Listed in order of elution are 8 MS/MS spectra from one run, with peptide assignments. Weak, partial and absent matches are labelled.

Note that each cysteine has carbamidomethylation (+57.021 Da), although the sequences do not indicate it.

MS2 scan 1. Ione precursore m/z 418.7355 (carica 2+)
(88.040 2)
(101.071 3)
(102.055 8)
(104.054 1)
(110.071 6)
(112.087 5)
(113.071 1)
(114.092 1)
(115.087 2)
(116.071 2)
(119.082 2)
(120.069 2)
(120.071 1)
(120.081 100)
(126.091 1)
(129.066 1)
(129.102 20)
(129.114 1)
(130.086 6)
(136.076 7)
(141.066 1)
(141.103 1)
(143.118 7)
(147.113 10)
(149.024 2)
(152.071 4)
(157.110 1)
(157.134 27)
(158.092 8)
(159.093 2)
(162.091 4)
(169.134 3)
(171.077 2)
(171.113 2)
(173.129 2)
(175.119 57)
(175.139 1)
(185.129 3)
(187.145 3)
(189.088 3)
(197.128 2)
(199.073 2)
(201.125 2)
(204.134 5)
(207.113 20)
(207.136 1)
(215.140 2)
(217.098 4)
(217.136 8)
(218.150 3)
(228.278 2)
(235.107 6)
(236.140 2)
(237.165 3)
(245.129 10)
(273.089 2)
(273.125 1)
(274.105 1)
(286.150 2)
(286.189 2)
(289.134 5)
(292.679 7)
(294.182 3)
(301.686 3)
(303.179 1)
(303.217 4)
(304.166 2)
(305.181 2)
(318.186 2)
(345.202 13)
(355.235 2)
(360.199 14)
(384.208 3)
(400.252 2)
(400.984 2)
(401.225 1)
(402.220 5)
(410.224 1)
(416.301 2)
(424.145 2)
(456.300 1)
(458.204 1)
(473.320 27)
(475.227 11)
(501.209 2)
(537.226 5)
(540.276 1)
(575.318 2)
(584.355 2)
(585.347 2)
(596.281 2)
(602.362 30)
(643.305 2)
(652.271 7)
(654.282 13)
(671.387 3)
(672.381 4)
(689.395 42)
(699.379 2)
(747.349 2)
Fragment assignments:
| m/z | ion |
|---|---|
| 175.12 | y1 |
| 303.22 | y2 |
| 416.30 | y3 |
| 473.32 | y4 |
| 237.17 | y4^2 |
| 602.36 | y5 |
| 301.69 | y5^2 |
| 689.40 | y6 |
| 345.20 | y6^2 |
| 235.11 | b2 |
| 157.11 | y1-18 |
| 158.09 | y1-17 |
| 286.19 | y2-17 |
| 456.30 | y4-17 |
| 584.36 | y5-18 |
| 585.35 | y5-17 |
| 292.68 | y5-18^2 |
| 671.39 | y6-18 |
| 217.10 | b2-18 |
| 207.11 | a2 |
| 410.22 | p-17^2 |
| 143.12 | int. GL-28 |
| 171.11 | int. GL |
| 274.11 | int. SEG |
| 102.06 | Imm-E |
| 112.09 | Imm-R-17 |
| 120.08 | Imm-F |
| 129.11 | Imm-R |
ID: FSEGLKR
Conf.: high
Not ruled out: none in contention
Elemental formula: C37H61N11O11; Precursor error: +1.5 ppm; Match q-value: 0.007; Measured neutral mass: 835.456 Da

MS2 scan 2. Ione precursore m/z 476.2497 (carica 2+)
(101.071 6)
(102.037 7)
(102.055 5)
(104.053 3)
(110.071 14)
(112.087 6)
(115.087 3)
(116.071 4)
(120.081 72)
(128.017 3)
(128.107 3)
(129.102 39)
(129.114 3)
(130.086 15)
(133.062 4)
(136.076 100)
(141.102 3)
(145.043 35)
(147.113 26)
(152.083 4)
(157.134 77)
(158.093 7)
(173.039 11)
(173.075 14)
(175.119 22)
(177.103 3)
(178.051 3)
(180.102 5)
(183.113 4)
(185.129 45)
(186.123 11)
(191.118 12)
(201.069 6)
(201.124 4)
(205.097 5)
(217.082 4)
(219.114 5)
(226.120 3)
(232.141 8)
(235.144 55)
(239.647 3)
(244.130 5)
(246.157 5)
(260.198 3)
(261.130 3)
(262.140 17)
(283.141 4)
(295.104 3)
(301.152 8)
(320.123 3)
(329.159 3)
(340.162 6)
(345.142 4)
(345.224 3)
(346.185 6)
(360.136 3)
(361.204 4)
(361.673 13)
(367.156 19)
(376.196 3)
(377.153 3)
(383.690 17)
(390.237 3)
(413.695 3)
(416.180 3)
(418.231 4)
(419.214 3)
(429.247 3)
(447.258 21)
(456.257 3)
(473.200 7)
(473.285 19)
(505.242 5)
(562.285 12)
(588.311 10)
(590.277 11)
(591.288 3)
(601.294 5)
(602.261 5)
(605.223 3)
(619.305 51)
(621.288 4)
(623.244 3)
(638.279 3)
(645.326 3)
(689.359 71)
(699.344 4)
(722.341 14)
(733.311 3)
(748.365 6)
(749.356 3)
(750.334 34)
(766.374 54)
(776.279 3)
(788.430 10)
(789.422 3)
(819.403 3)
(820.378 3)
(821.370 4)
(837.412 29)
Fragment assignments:
| m/z | ion |
|---|---|
| 175.12 | y1 |
| 246.16 | y2 |
| 345.22 | y3 |
| 473.29 | y4 |
| 588.31 | y5 |
| 689.36 | y6 |
| 788.43 | y7 |
| 158.09 | y1-17 |
| 456.26 | y4-17 |
| 235.14 | a2 |
| 345.14 | int. TDQ |
| 101.07 | Imm-Q |
| 112.09 | Imm-R-17 |
| 129.11 | Imm-R |
| 136.08 | Imm-Y |
ID: YVTDQVAR
Conf.: very high
Not ruled out: none in contention
Elemental formula: C41H66N12O14; Precursor error: +2.8 ppm; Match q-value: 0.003; Measured neutral mass: 950.485 Da
Probable co-eluting peptide: LAFGDGKDK (2+), giving y1 147.11, b2 185.13, y2 262.14, y3 390.24, y4 447.26, y5 562.29, y6 619.31, y7 766.37, y8 837.41

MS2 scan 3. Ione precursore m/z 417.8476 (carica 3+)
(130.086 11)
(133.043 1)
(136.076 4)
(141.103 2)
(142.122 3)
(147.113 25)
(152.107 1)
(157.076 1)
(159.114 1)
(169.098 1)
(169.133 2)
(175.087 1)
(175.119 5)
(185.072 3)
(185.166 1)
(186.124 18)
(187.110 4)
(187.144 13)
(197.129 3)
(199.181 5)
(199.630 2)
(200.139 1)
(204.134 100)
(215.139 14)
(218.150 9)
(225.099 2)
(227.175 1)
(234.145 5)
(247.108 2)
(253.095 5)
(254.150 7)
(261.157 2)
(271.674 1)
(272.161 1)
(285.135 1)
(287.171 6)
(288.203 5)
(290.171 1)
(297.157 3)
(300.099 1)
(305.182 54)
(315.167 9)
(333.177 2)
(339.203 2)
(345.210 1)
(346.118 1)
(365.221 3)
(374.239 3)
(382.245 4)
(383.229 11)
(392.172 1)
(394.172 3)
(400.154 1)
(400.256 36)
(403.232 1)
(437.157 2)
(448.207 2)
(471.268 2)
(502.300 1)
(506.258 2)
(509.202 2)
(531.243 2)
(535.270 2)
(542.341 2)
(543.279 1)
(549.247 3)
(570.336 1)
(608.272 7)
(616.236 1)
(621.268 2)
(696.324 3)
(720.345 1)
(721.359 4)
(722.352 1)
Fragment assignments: no assignments
ID: no confident match
Measured neutral mass: 1250.521 Da

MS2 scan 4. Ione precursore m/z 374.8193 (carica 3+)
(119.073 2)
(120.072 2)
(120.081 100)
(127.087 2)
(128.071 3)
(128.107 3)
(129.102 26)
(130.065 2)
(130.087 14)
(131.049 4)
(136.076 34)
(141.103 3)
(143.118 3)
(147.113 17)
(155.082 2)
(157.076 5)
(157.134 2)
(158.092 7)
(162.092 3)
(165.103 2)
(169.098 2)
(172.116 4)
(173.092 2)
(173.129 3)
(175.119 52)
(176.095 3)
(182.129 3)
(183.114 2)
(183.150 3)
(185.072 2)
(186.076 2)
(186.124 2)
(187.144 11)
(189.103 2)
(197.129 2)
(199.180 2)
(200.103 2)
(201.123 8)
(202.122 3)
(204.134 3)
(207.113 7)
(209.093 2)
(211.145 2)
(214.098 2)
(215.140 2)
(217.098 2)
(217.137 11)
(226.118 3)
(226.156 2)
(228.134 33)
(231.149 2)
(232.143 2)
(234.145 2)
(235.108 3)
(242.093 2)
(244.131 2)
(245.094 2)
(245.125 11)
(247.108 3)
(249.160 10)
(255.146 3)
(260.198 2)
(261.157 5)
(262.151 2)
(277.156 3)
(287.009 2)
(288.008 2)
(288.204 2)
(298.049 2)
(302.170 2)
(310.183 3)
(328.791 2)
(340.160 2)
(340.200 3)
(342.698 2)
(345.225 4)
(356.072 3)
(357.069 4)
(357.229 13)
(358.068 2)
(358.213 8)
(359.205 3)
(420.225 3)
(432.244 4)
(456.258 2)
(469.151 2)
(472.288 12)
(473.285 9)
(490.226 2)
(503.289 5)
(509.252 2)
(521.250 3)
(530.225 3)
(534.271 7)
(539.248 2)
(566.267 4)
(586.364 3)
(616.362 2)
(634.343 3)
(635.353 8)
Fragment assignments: no assignments
ID: no reliable match
Measured neutral mass: 1121.436 Da

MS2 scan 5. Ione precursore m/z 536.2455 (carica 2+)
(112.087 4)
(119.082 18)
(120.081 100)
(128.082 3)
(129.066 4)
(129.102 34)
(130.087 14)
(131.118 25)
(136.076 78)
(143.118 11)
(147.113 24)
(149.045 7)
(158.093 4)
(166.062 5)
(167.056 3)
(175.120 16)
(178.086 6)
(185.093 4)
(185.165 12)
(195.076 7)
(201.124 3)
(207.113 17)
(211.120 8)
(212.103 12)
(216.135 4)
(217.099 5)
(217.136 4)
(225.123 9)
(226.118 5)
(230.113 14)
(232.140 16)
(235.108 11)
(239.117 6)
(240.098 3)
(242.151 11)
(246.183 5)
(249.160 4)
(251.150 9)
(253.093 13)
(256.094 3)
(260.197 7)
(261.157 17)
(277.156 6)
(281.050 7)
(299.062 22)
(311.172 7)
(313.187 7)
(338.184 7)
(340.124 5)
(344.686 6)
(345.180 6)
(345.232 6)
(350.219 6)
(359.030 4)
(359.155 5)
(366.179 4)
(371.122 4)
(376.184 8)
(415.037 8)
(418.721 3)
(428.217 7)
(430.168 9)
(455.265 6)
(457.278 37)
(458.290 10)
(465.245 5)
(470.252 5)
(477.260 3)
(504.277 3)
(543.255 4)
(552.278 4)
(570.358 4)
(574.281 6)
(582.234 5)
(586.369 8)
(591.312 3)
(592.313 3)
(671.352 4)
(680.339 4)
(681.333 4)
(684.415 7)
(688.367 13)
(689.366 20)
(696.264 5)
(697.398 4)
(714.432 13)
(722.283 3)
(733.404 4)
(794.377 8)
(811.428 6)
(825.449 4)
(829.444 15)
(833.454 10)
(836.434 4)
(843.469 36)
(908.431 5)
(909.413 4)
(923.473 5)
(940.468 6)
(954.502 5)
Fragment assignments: no assignments
ID: unidentified
Measured neutral mass: 1070.476 Da

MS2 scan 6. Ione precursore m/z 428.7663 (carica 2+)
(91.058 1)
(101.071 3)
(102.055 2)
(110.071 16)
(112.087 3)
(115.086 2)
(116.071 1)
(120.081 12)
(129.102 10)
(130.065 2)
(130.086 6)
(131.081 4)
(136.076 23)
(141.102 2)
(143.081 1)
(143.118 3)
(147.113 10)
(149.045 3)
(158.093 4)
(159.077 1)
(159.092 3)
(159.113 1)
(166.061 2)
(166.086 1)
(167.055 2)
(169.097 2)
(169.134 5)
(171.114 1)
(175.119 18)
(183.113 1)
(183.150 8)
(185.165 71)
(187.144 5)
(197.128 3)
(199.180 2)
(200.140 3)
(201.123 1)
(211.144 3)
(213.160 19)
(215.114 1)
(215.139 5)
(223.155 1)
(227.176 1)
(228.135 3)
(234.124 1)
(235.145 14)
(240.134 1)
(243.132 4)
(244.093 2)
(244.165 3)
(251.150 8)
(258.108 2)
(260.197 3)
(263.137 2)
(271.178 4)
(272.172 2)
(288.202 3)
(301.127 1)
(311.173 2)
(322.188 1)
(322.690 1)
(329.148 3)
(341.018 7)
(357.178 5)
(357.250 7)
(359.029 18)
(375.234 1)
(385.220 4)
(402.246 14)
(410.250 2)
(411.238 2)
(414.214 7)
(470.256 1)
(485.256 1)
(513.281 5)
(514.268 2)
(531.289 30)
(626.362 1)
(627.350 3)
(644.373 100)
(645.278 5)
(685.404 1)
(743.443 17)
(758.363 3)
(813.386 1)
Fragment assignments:
| m/z | ion |
|---|---|
| 175.12 | y1 |
| 288.20 | y2 |
| 402.25 | y3 |
| 531.29 | y4 |
| 644.37 | y5 |
| 322.69 | y5^2 |
| 743.44 | y6 |
| 213.16 | b2 |
| 158.09 | y1-17 |
| 271.18 | y2-17 |
| 385.22 | y3-17 |
| 513.28 | y4-18 |
| 626.36 | y5-18 |
| 627.35 | y5-17 |
| 185.17 | a2 |
| 200.14 | int. NL-28 |
| 215.14 | int. IE-28 |
| 228.14 | int. NL |
| 243.13 | int. IE |
| 244.09 | int. EN |
| 357.18 | int. IEN |
| 102.06 | Imm-E |
| 112.09 | Imm-R-17 |
ID: LVIENLR
Conf.: high
Not ruled out: none in contention
Elemental formula: C38H69N11O11; Precursor error: +0.3 ppm; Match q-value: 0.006; Measured neutral mass: 855.518 Da

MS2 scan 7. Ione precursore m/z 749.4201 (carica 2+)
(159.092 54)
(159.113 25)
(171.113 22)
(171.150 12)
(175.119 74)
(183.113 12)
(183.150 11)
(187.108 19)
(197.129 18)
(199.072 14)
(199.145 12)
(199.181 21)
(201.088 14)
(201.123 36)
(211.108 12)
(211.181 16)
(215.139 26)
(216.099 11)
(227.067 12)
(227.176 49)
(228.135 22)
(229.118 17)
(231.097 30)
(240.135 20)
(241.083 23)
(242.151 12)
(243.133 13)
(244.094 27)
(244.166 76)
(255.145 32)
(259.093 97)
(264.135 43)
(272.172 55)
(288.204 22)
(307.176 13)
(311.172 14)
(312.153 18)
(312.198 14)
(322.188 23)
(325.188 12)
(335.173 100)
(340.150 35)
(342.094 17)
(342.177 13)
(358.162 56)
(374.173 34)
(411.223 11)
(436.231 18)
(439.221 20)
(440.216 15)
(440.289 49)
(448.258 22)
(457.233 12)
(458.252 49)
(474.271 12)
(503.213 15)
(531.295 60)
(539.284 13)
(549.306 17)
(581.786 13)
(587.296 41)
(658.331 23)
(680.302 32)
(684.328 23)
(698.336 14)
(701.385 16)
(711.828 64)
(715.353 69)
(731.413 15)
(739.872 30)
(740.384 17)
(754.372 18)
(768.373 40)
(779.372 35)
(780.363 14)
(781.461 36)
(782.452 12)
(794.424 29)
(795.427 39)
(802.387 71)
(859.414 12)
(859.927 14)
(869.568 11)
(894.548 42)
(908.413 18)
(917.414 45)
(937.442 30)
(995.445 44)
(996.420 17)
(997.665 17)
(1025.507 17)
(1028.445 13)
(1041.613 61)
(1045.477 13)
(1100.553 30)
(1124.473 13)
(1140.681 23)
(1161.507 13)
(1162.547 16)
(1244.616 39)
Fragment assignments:
| m/z | ion |
|---|---|
| 244.17 | y2 |
| 440.29 | y4 |
| 781.46 | y7 |
| 894.55 | y8 |
| 1041.61 | y9 |
| 1140.68 | y10 |
| 259.09 | b2 |
| 358.16 | b3 |
| 457.23 | b4 |
| 241.08 | b2-18 |
| 340.15 | b3-18 |
| 439.22 | b4-18 |
| 231.10 | a2 |
| 325.19 | int. VQP |
| 342.18 | int. NVQ |
| 474.27 | int. VFLN |
ID: EEVVFLNVQPVPK
Conf.: very high
Not ruled out: none in contention
Elemental formula: C70H112N16O20; Precursor error: +1.2 ppm; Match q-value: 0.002; Measured neutral mass: 1496.826 Da

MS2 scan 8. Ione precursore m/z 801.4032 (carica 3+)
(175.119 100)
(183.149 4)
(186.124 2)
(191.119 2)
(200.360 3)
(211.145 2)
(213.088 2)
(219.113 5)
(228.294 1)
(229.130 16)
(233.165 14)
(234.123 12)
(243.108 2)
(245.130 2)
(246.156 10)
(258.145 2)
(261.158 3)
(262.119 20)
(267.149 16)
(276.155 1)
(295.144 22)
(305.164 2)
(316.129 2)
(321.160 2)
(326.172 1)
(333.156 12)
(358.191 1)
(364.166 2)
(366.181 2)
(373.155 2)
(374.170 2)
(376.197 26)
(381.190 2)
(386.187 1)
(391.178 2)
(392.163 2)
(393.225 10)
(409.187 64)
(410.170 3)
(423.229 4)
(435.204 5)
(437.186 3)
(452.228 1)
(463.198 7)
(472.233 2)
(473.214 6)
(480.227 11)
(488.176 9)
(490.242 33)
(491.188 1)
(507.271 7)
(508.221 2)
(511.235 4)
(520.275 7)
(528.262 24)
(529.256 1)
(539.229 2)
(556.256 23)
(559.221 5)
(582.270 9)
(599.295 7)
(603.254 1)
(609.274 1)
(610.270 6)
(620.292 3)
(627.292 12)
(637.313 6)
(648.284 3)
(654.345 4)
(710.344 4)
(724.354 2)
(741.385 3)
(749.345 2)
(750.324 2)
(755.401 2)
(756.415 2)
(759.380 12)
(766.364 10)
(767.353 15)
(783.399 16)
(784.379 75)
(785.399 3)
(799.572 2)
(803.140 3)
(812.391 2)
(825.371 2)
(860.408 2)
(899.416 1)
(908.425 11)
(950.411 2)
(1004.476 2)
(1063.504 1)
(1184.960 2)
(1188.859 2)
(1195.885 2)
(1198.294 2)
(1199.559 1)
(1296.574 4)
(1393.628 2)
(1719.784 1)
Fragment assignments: no assignments
ID: unknown
Measured neutral mass: 2401.188 Da

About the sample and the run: organism=Bombyx mori. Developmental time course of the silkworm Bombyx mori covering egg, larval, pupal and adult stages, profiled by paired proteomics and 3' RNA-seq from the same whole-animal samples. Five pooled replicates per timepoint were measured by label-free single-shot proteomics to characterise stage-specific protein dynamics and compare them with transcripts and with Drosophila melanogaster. Experimental condition: material: whole animal; time: egg, freshly laid (white); stage: egg. Proteins were subjected to digestion with trypsin. Fragment spectra were generated by HCD and measured on Orbitrap Exploris 480.